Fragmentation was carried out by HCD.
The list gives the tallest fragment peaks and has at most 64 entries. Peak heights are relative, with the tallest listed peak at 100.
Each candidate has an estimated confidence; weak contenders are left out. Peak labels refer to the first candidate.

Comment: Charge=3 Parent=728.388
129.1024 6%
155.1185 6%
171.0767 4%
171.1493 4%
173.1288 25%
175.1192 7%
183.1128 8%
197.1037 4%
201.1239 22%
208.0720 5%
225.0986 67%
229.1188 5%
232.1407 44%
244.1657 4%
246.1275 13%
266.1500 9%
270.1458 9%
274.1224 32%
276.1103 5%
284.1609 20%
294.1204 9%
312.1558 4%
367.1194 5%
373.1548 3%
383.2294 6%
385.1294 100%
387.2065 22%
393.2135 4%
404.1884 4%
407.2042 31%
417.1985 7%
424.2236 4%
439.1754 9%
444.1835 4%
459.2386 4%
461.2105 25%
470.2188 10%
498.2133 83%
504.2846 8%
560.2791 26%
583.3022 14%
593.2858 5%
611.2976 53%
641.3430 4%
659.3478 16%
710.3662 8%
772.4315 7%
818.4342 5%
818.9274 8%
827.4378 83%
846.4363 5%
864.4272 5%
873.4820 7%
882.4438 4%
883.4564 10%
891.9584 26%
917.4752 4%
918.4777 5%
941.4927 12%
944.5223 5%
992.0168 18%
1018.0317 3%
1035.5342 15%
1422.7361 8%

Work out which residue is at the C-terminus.
R (arginine).

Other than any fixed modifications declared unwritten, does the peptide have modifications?
No, none.

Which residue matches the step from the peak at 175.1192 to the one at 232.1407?
The distance between the peaks is 57.0215, which fits the residue mass of glycine (G), 57.0215.

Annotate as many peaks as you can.
m/z 175.1192: y1+ +R
m/z 232.1407: y2+ +G
m/z 404.1884: y4+ +GD
m/z 461.2105: y5+ +G
m/z 560.2791: y6+ +V
m/z 659.3478: y7+ +V
m/z 772.4315: y8+ +L
m/z 873.4820: y9+ +T
m/z 944.5223: y10+ +A
m/z 827.4378: y16++
m/z 891.9584: y17++ +E
m/z 941.4927: y18++ +V
m/z 992.0168: y19++ +T
m/z 1035.5342: y20++ +S
m/z 201.1239: b2+ +IS
m/z 444.1835: y5-NH3+
m/z 641.3430: y7-H2O+
m/z 818.4342: y16-H2O++
m/z 818.9274: y16-NH3++
m/z 183.1128: b2-H2O+
m/z 284.1609: b3-H2O+
m/z 383.2294: b4-H2O+
m/z 173.1288: a2+
m/z 229.1188: int VE
m/z 417.1985: int STVE

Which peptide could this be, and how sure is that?
ISTVEPAQRQEATLVVGGDGR (0.99)

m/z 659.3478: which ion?
The peak at m/z 659.3478 is assigned to y7+, which represents the last 7 residues (VVGGDGR), charge 1+.